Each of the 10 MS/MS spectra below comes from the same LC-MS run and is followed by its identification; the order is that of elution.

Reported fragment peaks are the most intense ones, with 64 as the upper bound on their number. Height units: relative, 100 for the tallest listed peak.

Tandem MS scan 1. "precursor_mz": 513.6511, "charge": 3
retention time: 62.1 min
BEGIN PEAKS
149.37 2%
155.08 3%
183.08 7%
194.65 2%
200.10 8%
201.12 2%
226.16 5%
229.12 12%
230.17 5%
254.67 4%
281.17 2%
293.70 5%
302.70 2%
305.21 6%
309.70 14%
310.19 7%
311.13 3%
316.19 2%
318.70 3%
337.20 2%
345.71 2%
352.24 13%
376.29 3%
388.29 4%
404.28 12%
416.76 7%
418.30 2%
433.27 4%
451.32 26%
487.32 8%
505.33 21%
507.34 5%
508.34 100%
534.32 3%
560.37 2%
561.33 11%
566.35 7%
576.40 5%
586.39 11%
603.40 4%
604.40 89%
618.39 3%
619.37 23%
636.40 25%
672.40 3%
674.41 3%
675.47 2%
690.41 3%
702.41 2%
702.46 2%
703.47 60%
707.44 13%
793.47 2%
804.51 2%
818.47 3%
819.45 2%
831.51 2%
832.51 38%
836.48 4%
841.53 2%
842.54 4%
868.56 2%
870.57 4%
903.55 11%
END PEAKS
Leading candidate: [+304.2071]-VTVVEAQGK[+304.2071] (prob. 99%)
What each peak is:
internal AQ	200.10
internal TV	201.12
y(1)^2+	226.16
internal VE	229.12
y(2)^2+	254.67
cleaved tag	305.21
y(3)-17^2+	310.19
y(3)^2+	318.70
y(4)-17^2+	345.71
a(1)	376.29
b(1)	404.28
y(1)	451.32
b(2)-18	487.32
b(2)	505.33
y(2)	508.34
a(3)	576.40
b(3)-18	586.39
b(3)	604.40
y(3)-18	618.39
y(3)-17	619.37
y(3)	636.40
a(4)	675.47
y(4)-17	690.41
b(4)	703.47
y(4)	707.44
a(5)	804.51
y(5)-18	818.47
y(5)-17	819.45
b(5)	832.51
y(5)	836.48
b(6)	903.55

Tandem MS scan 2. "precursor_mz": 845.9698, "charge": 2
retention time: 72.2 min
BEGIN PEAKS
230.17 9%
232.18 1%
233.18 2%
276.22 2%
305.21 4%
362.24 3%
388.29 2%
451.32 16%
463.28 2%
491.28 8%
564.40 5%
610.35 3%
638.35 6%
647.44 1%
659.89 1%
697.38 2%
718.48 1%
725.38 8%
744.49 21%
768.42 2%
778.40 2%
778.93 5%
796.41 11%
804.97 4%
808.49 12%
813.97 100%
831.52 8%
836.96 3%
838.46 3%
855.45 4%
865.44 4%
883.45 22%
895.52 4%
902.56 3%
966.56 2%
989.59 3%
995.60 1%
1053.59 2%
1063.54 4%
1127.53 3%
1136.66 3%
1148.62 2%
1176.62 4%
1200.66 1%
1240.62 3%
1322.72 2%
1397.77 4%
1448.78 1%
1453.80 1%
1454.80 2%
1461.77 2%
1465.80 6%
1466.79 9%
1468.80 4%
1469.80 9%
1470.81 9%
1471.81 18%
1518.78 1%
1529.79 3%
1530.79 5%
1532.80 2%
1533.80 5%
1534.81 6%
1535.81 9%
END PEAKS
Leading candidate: [+304.2071]-GEFSASPM[+15.9949]LK[+304.2071] (prob. 99%)
What each peak is:
cleaved tag	305.21
b(1)	362.24
y(1)	451.32
a(2)	463.28
b(2)	491.28
y(2)	564.40
a(3)	610.35
b(3)	638.35
y(3)-64	647.44
a(4)	697.38
b(4)	725.38
y(4)-64	744.49
a(5)	768.42
b(5)-18	778.40
b(5)	796.41
y(4)	808.49
prec-64^2+	813.97
y(5)-64	831.52
prec-18^2+	836.96
a(6)	855.45
b(6)-18	865.44
b(6)	883.45
y(5)	895.52
y(6)-64	902.56
y(6)	966.56
y(7)-64	989.59
y(7)	1053.59
b(8)-64	1063.54
b(8)	1127.53
y(8)-64	1136.66
b(9)-64	1176.62
y(8)	1200.66
b(9)	1240.62

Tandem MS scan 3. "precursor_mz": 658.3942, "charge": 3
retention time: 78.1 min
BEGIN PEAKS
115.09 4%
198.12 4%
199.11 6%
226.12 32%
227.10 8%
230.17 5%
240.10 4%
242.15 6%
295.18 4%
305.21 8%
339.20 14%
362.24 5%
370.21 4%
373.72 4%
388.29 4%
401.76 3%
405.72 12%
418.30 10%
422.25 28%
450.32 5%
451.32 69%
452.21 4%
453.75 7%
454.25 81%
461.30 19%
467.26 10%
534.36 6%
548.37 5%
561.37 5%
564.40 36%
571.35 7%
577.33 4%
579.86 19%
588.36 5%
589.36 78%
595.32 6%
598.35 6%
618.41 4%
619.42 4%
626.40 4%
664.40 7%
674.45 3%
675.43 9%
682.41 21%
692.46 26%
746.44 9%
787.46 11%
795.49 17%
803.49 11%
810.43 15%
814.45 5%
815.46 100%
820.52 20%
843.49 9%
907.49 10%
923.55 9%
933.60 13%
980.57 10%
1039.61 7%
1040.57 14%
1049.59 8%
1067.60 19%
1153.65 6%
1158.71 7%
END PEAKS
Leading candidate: [+304.2071]-GVQPEPQLQQLK[+304.2071] (prob. 99%)
What each peak is:
internal QP-28	198.12
internal PE-28	199.11
internal QP	226.12
internal PE	227.10
internal QL	242.15
cleaved tag	305.21
internal PQL	339.20
b(1)	362.24
internal QLQ	370.21
y(1)	451.32
internal QPEP	452.21
b(2)	461.30
internal PQLQ	467.26
a(3)	561.37
y(2)	564.40
b(3)-18	571.35
y(7)^2+	579.86
b(3)	589.36
internal PQLQQ	595.32
y(3)-18	674.45
y(3)-17	675.43
y(3)	692.46
a(5)	787.46
y(4)-17	803.49
b(5)	815.46
y(4)	820.52
y(5)	933.60
b(7)	1040.57
b(8)	1153.65
y(7)	1158.71

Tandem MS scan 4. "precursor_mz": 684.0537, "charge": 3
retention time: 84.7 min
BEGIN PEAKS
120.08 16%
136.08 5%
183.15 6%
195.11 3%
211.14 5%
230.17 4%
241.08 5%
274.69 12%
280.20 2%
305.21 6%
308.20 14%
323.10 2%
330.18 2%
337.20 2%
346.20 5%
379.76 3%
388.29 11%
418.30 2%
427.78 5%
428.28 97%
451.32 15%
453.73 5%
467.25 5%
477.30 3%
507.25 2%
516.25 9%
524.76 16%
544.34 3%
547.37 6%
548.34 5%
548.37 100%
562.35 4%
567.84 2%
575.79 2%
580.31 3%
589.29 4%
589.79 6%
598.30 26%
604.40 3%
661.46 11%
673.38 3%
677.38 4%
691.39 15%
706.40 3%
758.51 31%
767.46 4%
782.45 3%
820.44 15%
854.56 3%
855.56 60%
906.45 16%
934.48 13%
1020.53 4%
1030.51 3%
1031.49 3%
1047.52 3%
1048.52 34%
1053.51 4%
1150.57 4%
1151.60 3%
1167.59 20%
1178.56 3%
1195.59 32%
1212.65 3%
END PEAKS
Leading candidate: [+42.0106]-SEK[+304.2071]ENNFPPLPK[+304.2071] (prob. 98%)
What each peak is:
Imm-F	120.08
internal PL-28	183.15
internal PP	195.11
internal PL	211.14
b(2)-18	241.08
y(2)^2+	274.69
cleaved tag	305.21
internal PPL	308.20
b(3)-18^2+	337.20
b(3)^2+	346.20
y(4)^2+	379.76
y(5)^2+	428.28
y(1)	451.32
b(6)-17^2+	516.25
b(6)^2+	524.76
internal EK[+304.2071]-18	544.34
y(2)	548.37
internal EK[+304.2071]	562.35
b(7)-18^2+	589.29
b(7)-17^2+	589.79
b(7)^2+	598.30
y(3)	661.46
b(3)-18	673.38
b(3)	691.39
y(4)	758.51
b(4)	820.44
y(5)	855.56
b(5)	934.48
a(6)	1020.53
b(6)-18	1030.51
b(6)-17	1031.49
b(6)	1048.52
a(7)	1167.59
b(7)-17	1178.56
b(7)	1195.59

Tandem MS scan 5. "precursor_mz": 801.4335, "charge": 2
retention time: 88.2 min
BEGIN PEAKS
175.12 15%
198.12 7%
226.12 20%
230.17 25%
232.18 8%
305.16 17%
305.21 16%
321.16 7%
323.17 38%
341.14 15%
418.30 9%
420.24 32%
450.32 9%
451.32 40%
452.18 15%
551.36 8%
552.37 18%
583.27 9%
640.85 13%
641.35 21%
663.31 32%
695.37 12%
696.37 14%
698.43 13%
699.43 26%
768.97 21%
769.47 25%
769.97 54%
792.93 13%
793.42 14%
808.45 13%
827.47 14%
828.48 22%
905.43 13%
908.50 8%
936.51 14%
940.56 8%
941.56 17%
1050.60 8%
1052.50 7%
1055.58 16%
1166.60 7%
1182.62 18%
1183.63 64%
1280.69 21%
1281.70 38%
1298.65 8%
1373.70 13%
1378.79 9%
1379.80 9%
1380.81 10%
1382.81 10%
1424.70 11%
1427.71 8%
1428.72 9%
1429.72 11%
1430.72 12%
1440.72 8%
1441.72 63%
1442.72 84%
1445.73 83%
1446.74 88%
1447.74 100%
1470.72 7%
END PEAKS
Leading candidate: [+304.2071]-DQFLQLSQYR (prob. 90%)
What each peak is:
y(1)	175.12
cleaved tag	305.21
y(2)-17	321.16
b(1)	420.24
b(3)	695.37
b(4)	808.45
b(5)	936.51
y(9)	1182.62

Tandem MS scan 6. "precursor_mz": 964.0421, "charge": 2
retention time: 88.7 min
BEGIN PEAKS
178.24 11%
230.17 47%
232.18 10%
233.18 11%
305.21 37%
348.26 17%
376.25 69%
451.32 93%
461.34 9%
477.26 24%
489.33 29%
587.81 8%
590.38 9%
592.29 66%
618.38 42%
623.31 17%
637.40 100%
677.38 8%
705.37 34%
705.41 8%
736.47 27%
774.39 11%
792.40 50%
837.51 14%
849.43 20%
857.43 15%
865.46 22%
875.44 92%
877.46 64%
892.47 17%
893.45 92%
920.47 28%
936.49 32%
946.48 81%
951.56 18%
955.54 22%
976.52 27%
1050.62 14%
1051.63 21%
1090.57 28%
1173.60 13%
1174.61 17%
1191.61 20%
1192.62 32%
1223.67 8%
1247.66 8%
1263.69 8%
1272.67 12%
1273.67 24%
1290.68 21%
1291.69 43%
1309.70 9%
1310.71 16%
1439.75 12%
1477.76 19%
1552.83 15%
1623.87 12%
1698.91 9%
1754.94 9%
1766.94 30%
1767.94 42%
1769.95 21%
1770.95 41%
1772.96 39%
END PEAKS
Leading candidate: [+304.2071]-ALESGDVNTVWK[+304.2071] (prob. 99%)
What each peak is:
cleaved tag	305.21
a(1)	348.26
b(1)	376.25
y(1)	451.32
a(2)	461.34
b(2)	489.33
a(3)	590.38
b(3)	618.38
y(2)	637.40
b(4)	705.41
y(3)	736.47
y(4)	837.51
b(6)	877.46
y(5)	951.56
b(7)	976.52
y(6)	1050.62
b(8)	1090.57
b(9)-18	1173.60
b(9)-18 isotope	1174.61
b(9)	1191.61
b(10)-18	1272.67
b(10)	1290.68
y(9)-18	1291.69
y(9)	1309.70

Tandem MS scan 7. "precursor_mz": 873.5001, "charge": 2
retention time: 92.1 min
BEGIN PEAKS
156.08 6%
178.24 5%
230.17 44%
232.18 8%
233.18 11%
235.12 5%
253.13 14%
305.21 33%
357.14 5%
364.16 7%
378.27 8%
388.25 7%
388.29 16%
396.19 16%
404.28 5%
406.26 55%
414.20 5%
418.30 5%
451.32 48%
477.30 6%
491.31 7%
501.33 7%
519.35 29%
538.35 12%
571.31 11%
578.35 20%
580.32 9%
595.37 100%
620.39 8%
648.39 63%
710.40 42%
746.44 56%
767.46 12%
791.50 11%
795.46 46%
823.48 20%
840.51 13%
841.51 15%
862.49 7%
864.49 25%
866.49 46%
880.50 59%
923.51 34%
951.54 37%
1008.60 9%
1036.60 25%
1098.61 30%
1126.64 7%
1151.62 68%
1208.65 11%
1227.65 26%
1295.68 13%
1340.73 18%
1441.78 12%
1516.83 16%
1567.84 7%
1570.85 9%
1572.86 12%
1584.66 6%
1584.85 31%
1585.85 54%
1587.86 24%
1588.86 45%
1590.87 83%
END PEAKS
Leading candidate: [+304.2071]-TIEFAGLDGSK[+304.2071] (prob. 99%)
What each peak is:
cleaved tag	305.21
a(1)	378.27
b(1)	406.26
y(1)	451.32
b(2)-18	501.33
b(2)	519.35
y(2)	538.35
y(3)-17	578.35
y(3)	595.37
a(3)	620.39
b(3)	648.39
y(4)	710.40
a(4)	767.46
b(4)	795.46
y(5)	823.48
y(6)-18	862.49
prec-18^2+	864.49
b(5)	866.49
y(6)	880.50
b(6)	923.51
y(7)	951.54
a(7)	1008.60
b(7)	1036.60
y(8)	1098.61
b(8)	1151.62
b(9)	1208.65
y(9)	1227.65
b(10)	1295.68
y(10)	1340.73

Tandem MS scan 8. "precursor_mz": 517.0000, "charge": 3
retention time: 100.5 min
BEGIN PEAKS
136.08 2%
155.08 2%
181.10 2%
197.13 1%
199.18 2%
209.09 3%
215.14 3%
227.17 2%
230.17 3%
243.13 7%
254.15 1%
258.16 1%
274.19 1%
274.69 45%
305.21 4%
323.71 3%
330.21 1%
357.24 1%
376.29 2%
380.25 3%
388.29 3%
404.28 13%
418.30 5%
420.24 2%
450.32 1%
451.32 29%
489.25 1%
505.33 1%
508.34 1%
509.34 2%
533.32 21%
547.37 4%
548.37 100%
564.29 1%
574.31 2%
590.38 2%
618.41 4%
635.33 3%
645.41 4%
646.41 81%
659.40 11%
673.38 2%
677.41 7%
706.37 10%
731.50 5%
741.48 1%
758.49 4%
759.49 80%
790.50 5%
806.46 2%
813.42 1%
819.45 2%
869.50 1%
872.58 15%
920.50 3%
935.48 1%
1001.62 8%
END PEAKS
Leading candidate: [+304.2071]-VELILEPK[+304.2071] (prob. 99%)
What each peak is:
internal LI-28	199.18
internal EL-28	215.14
internal LI	227.17
internal EL	243.13
y(2)^2+	274.69
cleaved tag	305.21
y(3)-18^2+	330.21
a(1)	376.29
b(1)	404.28
y(1)	451.32
a(2)	505.33
b(2)	533.32
y(2)	548.37
a(3)	618.41
b(3)	646.41
y(3)-18	659.40
y(3)	677.41
a(4)	731.50
b(4)-18	741.48
b(4)	759.49
y(4)	790.50
b(5)	872.58
b(6)	1001.62

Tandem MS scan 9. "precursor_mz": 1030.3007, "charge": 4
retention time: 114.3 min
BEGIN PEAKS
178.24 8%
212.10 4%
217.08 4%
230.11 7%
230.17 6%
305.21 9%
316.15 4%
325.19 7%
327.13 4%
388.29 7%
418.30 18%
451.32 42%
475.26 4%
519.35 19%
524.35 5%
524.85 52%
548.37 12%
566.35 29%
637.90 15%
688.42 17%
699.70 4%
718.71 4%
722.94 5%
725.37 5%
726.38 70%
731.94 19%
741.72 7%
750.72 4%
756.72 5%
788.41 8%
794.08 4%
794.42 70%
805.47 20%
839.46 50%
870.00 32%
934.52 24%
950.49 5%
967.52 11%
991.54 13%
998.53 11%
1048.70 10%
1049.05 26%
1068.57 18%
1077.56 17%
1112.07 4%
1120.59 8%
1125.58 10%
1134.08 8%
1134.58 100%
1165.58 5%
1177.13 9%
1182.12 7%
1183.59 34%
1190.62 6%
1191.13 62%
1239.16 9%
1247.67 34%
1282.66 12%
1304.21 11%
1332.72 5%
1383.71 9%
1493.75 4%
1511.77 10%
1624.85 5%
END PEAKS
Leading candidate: [+304.2071]-LTPK[+304.2071]PETSFEENDGNIILGATVDTQLC[+57.0215]DK[+304.2071] (prob. 99%)
What each peak is:
internal TQ-18	212.10
internal DT	217.08
internal TQ	230.11
cleaved tag	305.21
internal TVD	316.15
b(1)	418.30
y(1)	451.32
y(5)-18^2+	475.26
b(2)	519.35
b(4)^2+	524.85
y(2)	566.35
b(6)^2+	637.90
b(7)^2+	688.42
b(8)-18^2+	722.94
y(3)	726.38
b(8)^2+	731.94
b(9)^2+	805.47
y(4)	839.46
b(10)^2+	870.00
b(11)^2+	934.52
y(5)-17	950.49
y(5)	967.52
b(12)^2+	991.54
b(4)	1048.70
b(13)^2+	1049.05
y(6)	1068.57
b(14)^2+	1077.56
b(15)-18^2+	1125.58
b(15)^2+	1134.58
y(7)-18	1165.58
b(16)-18^2+	1182.12
y(7)	1183.59
b(16)^2+	1191.13
b(17)-17^2+	1239.16
b(17)^2+	1247.67
y(8)	1282.66
b(18)^2+	1304.21
b(19)^2+	1332.72
y(9)	1383.71
y(11)-18	1493.75
y(11)	1511.77
y(12)	1624.85

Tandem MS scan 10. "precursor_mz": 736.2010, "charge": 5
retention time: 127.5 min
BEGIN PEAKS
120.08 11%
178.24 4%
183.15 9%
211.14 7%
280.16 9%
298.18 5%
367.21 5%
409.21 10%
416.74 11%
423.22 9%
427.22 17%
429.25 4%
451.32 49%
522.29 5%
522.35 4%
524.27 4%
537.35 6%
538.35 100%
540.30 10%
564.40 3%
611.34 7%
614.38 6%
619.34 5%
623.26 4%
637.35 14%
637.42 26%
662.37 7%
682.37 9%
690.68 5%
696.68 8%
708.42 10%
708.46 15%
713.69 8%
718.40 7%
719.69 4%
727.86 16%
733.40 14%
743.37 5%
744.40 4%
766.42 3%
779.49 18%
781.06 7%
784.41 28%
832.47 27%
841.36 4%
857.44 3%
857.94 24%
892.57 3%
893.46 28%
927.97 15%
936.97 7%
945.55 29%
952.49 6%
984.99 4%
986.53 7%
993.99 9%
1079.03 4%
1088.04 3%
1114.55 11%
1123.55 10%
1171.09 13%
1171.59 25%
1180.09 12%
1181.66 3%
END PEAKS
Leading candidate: [+304.2071]-EVEAVIPDHC[+57.0215]IFASNTSALPISEIAAVSK[+304.2071] (prob. 99%)
What each peak is:
Imm-F	120.08
internal IP-28	183.15
internal IP	211.14
internal PIS-18	280.16
internal PIS	298.18
internal PISE	427.22
y(1)	451.32
y(2)	538.35
internal PISEI	540.30
internal PISEIA	611.34
internal PDHC[+57.0215]I	623.26
y(3)	637.42
b(3)	662.37
y(4)	708.46
b(10)^2+	727.86
b(4)	733.40
y(5)	779.49
b(11)^2+	784.41
b(5)	832.47
b(12)^2+	857.94
y(6)	892.57
b(13)^2+	893.46
b(14)-18^2+	927.97
b(14)^2+	936.97
b(6)	945.55
b(15)-18^2+	984.99
b(15)^2+	993.99
b(17)-18^2+	1079.03
b(17)^2+	1088.04
b(18)-18^2+	1114.55
b(18)^2+	1123.55
b(19)-18^2+	1171.09
b(19)-17^2+	1171.59
b(19)^2+	1180.09

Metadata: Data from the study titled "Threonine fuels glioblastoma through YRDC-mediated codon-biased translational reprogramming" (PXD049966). Taxon: Homo sapiens. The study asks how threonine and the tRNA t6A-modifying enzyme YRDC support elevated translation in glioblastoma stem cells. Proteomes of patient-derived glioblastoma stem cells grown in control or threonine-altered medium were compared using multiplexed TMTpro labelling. Cell pellets lysed in NP-40 buffer with protease and phosphatase inhibitors; 50 µg protein trypsin-digested, TMTpro labelled, fractionated, and analysed on an Orbitrap Fusion Lumos with MS2 acquisition. Sample conditions: strain: GSC456; material: glioblastoma stem cells; health: glioblastoma; fraction: 04. Digested with trypsin. For these measurements the instrument was Orbitrap Fusion Lumos and fragmentation was done by HCD.